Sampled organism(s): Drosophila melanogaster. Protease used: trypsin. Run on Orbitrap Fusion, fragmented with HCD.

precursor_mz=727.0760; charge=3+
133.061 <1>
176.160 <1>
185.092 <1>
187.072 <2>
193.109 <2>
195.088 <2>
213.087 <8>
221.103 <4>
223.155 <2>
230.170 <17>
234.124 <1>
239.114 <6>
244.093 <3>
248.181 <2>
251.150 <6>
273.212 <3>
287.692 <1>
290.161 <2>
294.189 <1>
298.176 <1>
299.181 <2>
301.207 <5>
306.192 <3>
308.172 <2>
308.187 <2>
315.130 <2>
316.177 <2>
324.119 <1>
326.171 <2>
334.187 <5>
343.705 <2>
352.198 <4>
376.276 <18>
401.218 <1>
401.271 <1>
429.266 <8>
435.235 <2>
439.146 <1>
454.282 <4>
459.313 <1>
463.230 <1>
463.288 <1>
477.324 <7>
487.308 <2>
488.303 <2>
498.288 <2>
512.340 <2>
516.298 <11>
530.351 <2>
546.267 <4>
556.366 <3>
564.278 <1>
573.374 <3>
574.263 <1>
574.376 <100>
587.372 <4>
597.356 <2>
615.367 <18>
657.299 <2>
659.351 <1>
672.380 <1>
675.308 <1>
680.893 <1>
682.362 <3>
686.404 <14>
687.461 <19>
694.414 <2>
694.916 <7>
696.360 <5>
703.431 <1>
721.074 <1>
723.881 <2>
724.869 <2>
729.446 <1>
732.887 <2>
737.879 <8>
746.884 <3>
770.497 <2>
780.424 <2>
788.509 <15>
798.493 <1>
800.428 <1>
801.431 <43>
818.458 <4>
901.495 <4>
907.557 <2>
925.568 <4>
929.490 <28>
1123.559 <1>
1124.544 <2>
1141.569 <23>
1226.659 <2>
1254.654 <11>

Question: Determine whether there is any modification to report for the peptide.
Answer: Yes, this peptide carries a TMT 6/10/11-plex tag on the N-terminus and a TMT 6/10/11-plex tag on K16.

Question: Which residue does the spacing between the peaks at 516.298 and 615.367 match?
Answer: The observed gap, 99.069, agrees with the residue mass of valine (V), 99.068.

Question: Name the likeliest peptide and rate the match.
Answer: (+229.16)-AQSVADQPDLHTIPTK(+229.16) - secure, 99%

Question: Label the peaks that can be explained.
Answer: 185.092: internal-PD-CO, 187.072: internal-AD, 213.087: internal-PD, 221.103: internal-HT-H2O, 223.155: internal-LH-CO, 230.170: tag ion, 239.114: internal-HT, 244.093: internal-DQ, 251.150: internal-LH, 273.212: a1, 287.692: y3²⁺, 301.207: b1, 315.130: internal-ADQ, 326.171: internal-PDL, 334.187: internal-LHT-H2O, 352.198: internal-LHT, 376.276: y1, 401.271: a2, 429.266: b2, 454.282: y6-H2O²⁺, 459.313: y2-H2O, 463.230: internal-PDLH, 463.288: y6²⁺, 477.324: y2, 488.303: a3, 498.288: b3-H2O, 516.298: b3, 556.366: y3-H2O, 564.278: internal-PDLHT, 574.376: y3, 587.372: a4, 597.356: b4-H2O, 615.367: b4, 680.893: y10-H2O²⁺, 686.404: b5, 687.461: y4, 696.360: b11²⁺, 721.074: parent-H2O³⁺, 737.879: b12-H2O²⁺, 746.884: b12²⁺, 770.497: y5-H2O, 788.509: y5, 801.431: b6, 901.495: a7, 907.557: y6-H2O, 925.568: y6, 929.490: b7, 1123.559: b9-H2O, 1124.544: b9-NH3, 1141.569: b9, 1226.659: a10, 1254.654: b10

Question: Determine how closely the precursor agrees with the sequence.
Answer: Expected m/z 727.0756; deviation +0.5 ppm.

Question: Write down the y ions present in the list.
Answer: y1, y2, y3, y4, y5 and y6.

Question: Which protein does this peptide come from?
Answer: LD44824p (vlc, Q7K1T1), residues 499 to 514.

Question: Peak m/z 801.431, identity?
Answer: The peak at m/z 801.431 is b6: the first 6 residues (AQSVAD), charge 1+.